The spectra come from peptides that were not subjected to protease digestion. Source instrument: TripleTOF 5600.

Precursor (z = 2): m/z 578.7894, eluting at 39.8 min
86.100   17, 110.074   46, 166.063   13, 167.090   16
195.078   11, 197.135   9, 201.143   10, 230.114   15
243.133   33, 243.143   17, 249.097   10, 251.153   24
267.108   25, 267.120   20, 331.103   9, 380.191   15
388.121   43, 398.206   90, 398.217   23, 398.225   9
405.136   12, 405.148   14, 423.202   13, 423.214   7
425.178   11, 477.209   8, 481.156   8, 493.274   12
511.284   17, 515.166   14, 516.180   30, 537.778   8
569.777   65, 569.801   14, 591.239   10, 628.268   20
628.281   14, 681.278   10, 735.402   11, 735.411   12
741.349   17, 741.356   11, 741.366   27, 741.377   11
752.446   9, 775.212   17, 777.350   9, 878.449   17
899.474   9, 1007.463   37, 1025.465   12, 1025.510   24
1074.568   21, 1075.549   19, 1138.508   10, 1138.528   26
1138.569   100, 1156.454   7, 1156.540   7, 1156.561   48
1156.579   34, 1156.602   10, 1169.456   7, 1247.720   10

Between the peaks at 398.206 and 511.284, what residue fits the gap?
The step is 113.078; leucine or isoleucine (L/I) has residue mass 113.084 and matches it.

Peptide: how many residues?
9 residues.

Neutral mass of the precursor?
Neutral mass: 1155.564 Da; formula: (m/z − 1.00728) × 2.

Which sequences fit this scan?
- QEM(ox)QLIHEI 99%

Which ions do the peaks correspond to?
110.074 → Imm-H
230.114 → a2
243.133 → y2-18
380.191 → y3-18
388.121 → b3-17
398.206 → y3
405.148 → b3
493.274 → y4-18
511.284 → y4
516.180 → b4-17
569.777 → precursor-18^2+
628.281 → b5-18
735.402 → y6-17
741.356 → b6-18
752.446 → y6
899.474 → y7
1007.463 → b8-18
1025.465 → b8
1156.579 → precursor

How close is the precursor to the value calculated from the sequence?
+4.2 ppm, based on a calculated m/z of 578.7870.

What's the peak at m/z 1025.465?
m/z 1025.465: b8, the first 8 residues (QEMQLIHE), charge 1+.

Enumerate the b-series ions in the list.
b3 and b8.